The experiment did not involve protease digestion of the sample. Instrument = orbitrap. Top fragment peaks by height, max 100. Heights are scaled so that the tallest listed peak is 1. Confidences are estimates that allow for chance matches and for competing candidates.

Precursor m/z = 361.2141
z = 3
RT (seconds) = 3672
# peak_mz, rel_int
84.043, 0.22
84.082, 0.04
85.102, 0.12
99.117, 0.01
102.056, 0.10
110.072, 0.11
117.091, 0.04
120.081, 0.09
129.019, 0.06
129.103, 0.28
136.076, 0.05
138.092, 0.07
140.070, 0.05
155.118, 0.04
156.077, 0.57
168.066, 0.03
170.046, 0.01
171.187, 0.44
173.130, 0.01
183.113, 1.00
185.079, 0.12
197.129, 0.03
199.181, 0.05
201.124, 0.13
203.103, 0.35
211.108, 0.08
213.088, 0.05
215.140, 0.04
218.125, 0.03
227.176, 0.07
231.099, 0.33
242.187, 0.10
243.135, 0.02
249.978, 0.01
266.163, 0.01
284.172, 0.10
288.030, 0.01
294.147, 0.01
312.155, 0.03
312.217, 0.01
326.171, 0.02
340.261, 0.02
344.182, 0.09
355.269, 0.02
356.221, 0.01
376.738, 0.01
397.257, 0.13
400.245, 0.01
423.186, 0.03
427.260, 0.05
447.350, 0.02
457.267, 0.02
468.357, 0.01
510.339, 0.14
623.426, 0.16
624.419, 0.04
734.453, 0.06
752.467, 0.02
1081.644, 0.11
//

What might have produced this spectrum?
EVTELLLKH - almost certain

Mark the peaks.
156.077	y1
84.043	immonium E-H2O
623.426	y5
510.339	y4
201.124	a2
397.257	y3
110.072	immonium H
102.056	a1
284.172	y2
344.182	internal TEL
211.108	b2-H2O
734.453	y6-H2O
427.260	y7++
84.082	immonium K-NH3
312.155	b3-H2O
752.467	y6
355.269	internal LLK
340.261	internal LLL
326.171	internal TEL-H2O
457.267	internal TELL
312.217	y5++
266.163	y2-H2O
468.357	internal LLLK
356.221	internal ELL
376.738	y6++

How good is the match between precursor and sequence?
Against the calculated m/z of 361.2132, the error is +2.4 ppm.

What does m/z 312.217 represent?
m/z: 312.217 | Ion: y5++ | Description: the last 5 residues (LLLKH), charge 2+